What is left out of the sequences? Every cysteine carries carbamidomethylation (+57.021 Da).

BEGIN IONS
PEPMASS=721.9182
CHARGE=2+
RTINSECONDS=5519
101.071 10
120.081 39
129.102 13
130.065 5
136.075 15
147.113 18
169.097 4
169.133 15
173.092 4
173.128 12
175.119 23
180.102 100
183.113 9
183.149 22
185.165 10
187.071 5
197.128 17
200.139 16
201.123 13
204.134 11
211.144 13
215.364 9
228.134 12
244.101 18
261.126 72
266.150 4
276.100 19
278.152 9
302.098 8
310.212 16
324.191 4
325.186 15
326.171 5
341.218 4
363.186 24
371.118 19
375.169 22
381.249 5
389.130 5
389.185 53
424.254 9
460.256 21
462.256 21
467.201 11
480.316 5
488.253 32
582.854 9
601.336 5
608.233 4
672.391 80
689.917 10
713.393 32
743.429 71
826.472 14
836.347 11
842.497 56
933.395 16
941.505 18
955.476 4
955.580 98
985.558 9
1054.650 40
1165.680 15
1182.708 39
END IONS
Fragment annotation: 147.11 y1 | 363.19 y3 | 462.26 y4 | 672.39 y6 | 743.43 y7 | 842.50 y8 | 955.58 y9 | 1054.65 y10 | 1182.71 y11 | 261.13 b2 | 389.19 b3 | 488.25 b4 | 601.34 b5 | 129.10 y1-18 | 1165.68 y11-17 | 582.85 y11-18^2+ | 197.13 b2-64 | 325.19 b3-64 | 424.25 b4-64 | 460.26 a4 | 689.92 prec-64^2+ | 169.10 int(AP) | 183.15 int(PI-28) | 200.14 int(QV-28) | 211.14 int(PI) | 228.13 int(QV) | 276.10 int(M[+15.9949]Q) | 310.21 int(PIV) | 341.22 int(QVL) | 375.17 int(M[+15.9949]QV) | 381.25 int(LVAP) | 101.07 immonium Q
Peptide candidates:
- LM[+15.9949]QVLVAPIVSEK (firm, 99%)
Modified residues: oxidation on M2 | Molecular formula: C65H115N15O19S | Precursor mass error: +0.3 ppm | Backbone bonds with an ion: 9 of 12 | Neutral mass: 1441.822 Da

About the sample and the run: The proteins had been digested by trypsin. The peptides were measured on Q Exactive HF.